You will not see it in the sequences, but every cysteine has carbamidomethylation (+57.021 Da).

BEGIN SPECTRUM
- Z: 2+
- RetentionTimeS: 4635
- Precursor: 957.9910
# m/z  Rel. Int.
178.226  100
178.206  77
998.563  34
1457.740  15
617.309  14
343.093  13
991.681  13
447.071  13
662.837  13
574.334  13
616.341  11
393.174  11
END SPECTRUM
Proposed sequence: NTLEWCLPVIDAK[+114.0429]NK, about even; else NTLEWCLPVIDAKNK[+114.0429], less likely
Precursor neutral mass: 1913.967 Da
Labelled peaks for the first candidate: 574.334 y4+, 998.563 y8+, 1457.740 y11+

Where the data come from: Sample organism: Homo sapiens. Sample conditions: strain: HEK293T; material: cells; extract: K-ε-GG ubiquitin remnant peptide enrichment. Peptides were produced with trypsin as the protease. Acquired on Orbitrap Fusion Lumos with HCD.